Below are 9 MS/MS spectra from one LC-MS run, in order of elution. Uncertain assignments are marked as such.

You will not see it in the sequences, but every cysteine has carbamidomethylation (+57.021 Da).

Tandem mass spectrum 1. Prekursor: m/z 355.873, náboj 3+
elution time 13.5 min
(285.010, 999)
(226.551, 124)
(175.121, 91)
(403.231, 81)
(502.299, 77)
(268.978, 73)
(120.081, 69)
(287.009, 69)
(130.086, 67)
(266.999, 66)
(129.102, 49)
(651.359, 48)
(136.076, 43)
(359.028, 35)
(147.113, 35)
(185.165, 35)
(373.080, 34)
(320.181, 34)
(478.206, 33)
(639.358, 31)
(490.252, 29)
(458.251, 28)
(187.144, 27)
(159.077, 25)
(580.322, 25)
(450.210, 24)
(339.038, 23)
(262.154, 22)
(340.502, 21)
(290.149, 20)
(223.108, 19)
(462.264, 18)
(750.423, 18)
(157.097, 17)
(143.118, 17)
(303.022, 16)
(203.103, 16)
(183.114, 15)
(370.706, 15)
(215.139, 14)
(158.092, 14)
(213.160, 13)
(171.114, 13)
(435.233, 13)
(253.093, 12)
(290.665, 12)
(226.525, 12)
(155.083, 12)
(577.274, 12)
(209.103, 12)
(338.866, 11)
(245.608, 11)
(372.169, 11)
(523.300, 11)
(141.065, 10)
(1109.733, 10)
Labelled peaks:
ion	m/z
y1 +K	147.11
y5	523.30
y5++	262.15
y6 +G	580.32
y6++	290.67
y7 +A	651.36
y8 +V	750.42
b2 +TT	203.10
y1-H2O	129.10
y1-NH3	130.09
Top hit: TTIVAGPAHAK [very likely, 90%]
Chemical formula: C47H80N14O14

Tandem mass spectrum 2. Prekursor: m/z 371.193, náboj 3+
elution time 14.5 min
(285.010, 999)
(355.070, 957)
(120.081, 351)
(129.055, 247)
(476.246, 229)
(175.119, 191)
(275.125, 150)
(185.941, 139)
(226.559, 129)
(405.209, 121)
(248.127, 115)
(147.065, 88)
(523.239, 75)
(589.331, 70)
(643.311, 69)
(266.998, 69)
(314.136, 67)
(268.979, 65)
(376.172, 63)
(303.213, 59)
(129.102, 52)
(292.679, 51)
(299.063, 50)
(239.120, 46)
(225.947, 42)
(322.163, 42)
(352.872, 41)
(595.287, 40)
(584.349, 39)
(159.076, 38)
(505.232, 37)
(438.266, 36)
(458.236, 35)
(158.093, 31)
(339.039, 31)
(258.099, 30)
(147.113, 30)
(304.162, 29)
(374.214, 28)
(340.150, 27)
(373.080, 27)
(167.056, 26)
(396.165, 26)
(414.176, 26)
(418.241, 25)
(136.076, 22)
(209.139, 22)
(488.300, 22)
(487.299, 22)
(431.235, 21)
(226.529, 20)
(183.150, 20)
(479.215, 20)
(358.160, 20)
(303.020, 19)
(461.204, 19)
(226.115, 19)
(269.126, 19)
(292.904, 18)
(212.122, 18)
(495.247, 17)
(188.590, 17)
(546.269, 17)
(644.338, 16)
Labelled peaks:
ion	m/z
y1 +R	175.12
y2 +E	304.16
y3 +T	405.21
y4 +A	476.25
y5 +L	589.33
b2 +HH	275.13
b3 +T	376.17
b3++	188.59
b4 +F	523.24
y1-NH3	158.09
y4-H2O	458.24
b3-H2O	358.16
b4-H2O	505.23
a4	495.25
imm(F)	120.08
Top hit: HHTFLATER [near certain, 99%]
Chemical formula: C49H74N16O14

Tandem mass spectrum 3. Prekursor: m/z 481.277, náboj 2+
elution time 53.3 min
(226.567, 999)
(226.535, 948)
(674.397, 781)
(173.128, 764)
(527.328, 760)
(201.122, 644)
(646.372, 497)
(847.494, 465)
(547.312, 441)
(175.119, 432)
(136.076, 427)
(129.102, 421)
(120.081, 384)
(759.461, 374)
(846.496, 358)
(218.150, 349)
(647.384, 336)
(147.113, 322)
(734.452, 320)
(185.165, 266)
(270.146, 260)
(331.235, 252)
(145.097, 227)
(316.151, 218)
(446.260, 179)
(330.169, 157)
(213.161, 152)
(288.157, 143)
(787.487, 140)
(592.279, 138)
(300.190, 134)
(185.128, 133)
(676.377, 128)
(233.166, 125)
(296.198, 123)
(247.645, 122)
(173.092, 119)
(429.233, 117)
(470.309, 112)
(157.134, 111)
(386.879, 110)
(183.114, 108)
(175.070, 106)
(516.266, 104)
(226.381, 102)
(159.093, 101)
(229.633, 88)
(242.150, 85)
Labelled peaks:
ion	m/z
y1 +R	175.12
y4 +PVV	470.31
y5 +G	527.33
y6 +F	674.40
y7 +L	787.49
b2 +SS	175.07
b3 +L	288.16
b3-H2O	270.15
internal PVV	296.20
imm(F)	120.08
Top hit: SSLFGPVVR [near certain, 99%]
Chemical formula: C44H72N12O12
Probably mixed in: LSLVTDIAK (2+), giving y1 147.11, b2 201.12, y2 218.15, y3 331.24, y4 446.26, y5 547.31, y7 759.46, y8 846.50

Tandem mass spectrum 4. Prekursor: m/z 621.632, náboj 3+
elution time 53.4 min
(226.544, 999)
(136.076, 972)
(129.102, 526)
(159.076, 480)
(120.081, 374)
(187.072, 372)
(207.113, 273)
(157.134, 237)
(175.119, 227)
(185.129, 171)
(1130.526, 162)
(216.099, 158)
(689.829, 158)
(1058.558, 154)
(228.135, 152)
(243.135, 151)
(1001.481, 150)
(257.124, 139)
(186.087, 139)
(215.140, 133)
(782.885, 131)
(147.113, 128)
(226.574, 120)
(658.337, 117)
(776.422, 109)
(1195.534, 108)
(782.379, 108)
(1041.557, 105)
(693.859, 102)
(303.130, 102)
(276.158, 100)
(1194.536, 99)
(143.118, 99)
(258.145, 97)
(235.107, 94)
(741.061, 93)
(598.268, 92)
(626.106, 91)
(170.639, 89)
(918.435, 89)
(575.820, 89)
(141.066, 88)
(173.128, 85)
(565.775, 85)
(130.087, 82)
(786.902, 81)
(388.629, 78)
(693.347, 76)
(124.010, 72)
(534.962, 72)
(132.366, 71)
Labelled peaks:
ion	m/z
y1 +K	147.11
y2 +E	276.16
y9	1194.54
y11++ +AL	689.83
y13++ +NA	782.38
b2 +DA	187.07
y1-H2O	129.10
y1-NH3	130.09
y2-H2O	258.15
y7-H2O	918.44
a2	159.08
y13++ isotope	782.89
y9 isotope	1195.53
Top hit: DALNAALEEEM[+15.9949]LRDEK [very likely, 90%]
Chemical formula: C76H127N21O31S

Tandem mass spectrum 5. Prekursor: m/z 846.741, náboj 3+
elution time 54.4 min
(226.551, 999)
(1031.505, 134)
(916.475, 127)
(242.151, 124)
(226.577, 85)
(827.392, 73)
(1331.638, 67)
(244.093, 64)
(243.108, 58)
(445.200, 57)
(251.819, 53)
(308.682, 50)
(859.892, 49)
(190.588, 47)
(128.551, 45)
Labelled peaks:
ion	m/z
y9	916.48
y10 +D	1031.51
b2 +IQ	242.15
b7	827.39
internal GQG	243.11
internal GAD	244.09
Top hit: IQVNENEPVGQGGGGADGGDANELLK [toss-up, 60%]

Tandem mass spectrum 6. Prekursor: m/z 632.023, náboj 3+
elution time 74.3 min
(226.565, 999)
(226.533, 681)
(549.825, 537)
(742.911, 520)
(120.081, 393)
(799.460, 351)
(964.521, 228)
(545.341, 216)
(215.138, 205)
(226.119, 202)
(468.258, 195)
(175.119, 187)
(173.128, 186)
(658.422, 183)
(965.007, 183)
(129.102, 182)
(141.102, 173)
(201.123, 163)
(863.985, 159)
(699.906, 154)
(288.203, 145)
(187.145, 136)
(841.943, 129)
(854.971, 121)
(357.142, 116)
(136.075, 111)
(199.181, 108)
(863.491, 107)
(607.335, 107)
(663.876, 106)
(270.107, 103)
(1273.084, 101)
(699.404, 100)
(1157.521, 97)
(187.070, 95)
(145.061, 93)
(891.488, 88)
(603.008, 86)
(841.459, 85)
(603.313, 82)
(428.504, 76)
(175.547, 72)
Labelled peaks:
ion	m/z
y1 +R	175.12
y2 +L	288.20
y9++	549.83
y10++ +D	607.34
y11++ +I	663.88
y12++ +A	699.40
y13++ +S	742.91
y14++ +L	799.46
y15++ +Q	863.49
b10	964.52
y15-NH3++	854.97
a2	141.10
imm(F)	120.08
y12++ isotope	699.91
y15++ isotope	863.99
Top hit: APQLSAIDAPLFRPELR [near certain, 99%]
Chemical formula: C86H140N24O24

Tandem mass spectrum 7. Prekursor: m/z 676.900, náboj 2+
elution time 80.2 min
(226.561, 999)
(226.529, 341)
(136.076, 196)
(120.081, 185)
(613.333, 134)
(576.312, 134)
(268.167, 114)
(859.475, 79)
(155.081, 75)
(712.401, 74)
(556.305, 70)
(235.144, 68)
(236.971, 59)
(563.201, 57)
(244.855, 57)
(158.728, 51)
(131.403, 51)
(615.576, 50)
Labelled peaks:
ion	m/z
y6	556.31
y7 +G	613.33
y8 +V	712.40
y9 +F	859.48
b2 +GP	155.08
b3 +I	268.17
imm(F)	120.08
Top hit: GPILLFVGPPGTGK [very likely, 90%]
Chemical formula: C65H105N15O16

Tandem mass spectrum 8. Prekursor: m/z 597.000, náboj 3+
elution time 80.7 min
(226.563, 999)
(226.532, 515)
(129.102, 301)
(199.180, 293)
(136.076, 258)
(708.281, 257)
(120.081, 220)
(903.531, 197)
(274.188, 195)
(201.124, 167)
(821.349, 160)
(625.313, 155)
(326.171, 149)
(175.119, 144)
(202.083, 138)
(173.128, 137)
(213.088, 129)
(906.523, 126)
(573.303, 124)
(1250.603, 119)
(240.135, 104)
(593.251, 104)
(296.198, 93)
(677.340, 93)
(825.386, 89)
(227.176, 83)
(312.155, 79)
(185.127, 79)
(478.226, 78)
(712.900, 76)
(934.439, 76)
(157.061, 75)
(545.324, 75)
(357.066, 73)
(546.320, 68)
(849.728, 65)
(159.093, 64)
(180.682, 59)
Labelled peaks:
ion	m/z
y1 +R	175.12
y2 +V	274.19
y5 +PSD	573.30
y7 +HD	825.39
y11++	625.31
b2 +LI	227.18
b3-H2O	296.20
a2	199.18
Top hit: LISILPDVLHDPSDVR [very likely, 90%]
Chemical formula: C80H133N21O25

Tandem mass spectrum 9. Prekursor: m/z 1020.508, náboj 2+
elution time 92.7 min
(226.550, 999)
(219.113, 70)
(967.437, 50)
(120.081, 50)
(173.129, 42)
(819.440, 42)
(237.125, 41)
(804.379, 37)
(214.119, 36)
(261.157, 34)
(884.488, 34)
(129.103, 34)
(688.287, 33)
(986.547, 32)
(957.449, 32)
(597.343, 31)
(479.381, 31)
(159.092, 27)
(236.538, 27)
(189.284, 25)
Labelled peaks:
ion	m/z
y7	804.38
y8 +Y	967.44
b2 +AF	219.11
y1-H2O	129.10
imm(F)	120.08
imm(W)	159.09
Top hit: AFVNALQDTLYGDEAWVK [toss-up, 60%]

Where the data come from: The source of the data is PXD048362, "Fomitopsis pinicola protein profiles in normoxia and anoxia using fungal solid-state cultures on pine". Source species: Fomitopsis pinicola. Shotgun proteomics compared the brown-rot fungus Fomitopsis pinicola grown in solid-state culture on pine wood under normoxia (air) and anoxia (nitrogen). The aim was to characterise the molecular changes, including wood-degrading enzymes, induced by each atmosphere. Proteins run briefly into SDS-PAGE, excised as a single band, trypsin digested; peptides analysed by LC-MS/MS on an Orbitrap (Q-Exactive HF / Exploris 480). Digestion was done with trypsin. Run on Orbitrap Exploris 480.